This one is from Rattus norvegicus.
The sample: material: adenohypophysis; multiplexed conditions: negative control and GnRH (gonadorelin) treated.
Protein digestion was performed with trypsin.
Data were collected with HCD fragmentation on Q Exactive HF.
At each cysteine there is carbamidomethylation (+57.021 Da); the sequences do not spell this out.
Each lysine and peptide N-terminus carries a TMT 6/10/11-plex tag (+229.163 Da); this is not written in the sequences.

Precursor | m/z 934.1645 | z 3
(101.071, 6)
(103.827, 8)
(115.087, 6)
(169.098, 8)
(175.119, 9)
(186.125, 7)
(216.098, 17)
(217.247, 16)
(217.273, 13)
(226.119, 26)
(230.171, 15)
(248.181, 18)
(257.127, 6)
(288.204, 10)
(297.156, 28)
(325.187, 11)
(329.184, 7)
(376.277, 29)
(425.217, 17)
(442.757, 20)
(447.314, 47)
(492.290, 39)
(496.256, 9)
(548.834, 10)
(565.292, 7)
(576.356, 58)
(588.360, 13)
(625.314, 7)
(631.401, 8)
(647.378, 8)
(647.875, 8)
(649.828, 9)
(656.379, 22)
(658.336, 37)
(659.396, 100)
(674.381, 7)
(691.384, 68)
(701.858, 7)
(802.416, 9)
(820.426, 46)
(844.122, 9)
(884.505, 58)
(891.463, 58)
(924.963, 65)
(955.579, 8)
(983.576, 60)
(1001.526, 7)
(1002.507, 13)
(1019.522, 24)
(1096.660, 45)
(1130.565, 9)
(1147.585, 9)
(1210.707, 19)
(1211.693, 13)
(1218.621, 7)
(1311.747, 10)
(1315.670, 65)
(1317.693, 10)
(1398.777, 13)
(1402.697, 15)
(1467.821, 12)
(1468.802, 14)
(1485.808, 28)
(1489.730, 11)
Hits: {"LGSTAPQVLNTSSPAQQAEN(+0.98)EAK": "99%"}
Elemental formula: C113[13C]8H200N30[15N]2O43 | Precursor mass error: +2.2 ppm | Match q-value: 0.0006 | Protein: NSFL1 cofactor p47 (Nsfl1c, O35987) | Organism: Rattus norvegicus | Order taken from the database: L1-T4, P6-Q7
Fragment matches:
(101.071, 6) (imm. Q)
(103.827, 8) (unassigned)
(115.087, 6) (unassigned)
(169.098, 8) (AP internal)
(175.119, 9) (unassigned)
(186.125, 7) (unassigned)
(216.098, 17) (NT internal)
(217.247, 16) (unassigned)
(217.273, 13) (unassigned)
(226.119, 26) (PQ internal)
(230.171, 15) (whole tag)
(248.181, 18) (unassigned)
(257.127, 6) (QQ internal)
(288.204, 10) (unassigned)
(297.156, 28) (APQ internal)
(325.187, 11) (PQV internal)
(329.184, 7) (LNT internal)
(376.277, 29) (y1)
(425.217, 17) (PAQQ internal)
(442.757, 20) (unassigned)
(447.314, 47) (y2)
(492.290, 39) (unassigned)
(496.256, 9) (PAQQA internal)
(548.834, 10) (unassigned)
(565.292, 7) (y8-H2O++)
(576.356, 58) (y3)
(588.360, 13) (b4)
(625.314, 7) (unassigned)
(631.401, 8) (a5)
(647.378, 8) (unassigned)
(647.875, 8) (unassigned)
(649.828, 9) (y10-NH3++)
(656.379, 22) (unassigned)
(658.336, 37) (y10++)
(659.396, 100) (b5)
(674.381, 7) (unassigned)
(691.384, 68) (y4)
(701.858, 7) (y11++)
(802.416, 9) (y5-H2O)
(820.426, 46) (y5)
(844.122, 9) (unassigned)
(884.505, 58) (b7)
(891.463, 58) (y6)
(924.963, 65) (unassigned)
(955.579, 8) (a8)
(983.576, 60) (b8)
(1001.526, 7) (unassigned)
(1002.507, 13) (unassigned)
(1019.522, 24) (y7)
(1096.660, 45) (b9)
(1130.565, 9) (y8-NH3)
(1147.585, 9) (y8)
(1210.707, 19) (b10)
(1211.693, 13) (unassigned)
(1218.621, 7) (y9)
(1311.747, 10) (b11)
(1315.670, 65) (y10)
(1317.693, 10) (unassigned)
(1398.777, 13) (b12)
(1402.697, 15) (y11)
(1467.821, 12) (unassigned)
(1468.802, 14) (b13-NH3)
(1485.808, 28) (b13)
(1489.730, 11) (y12)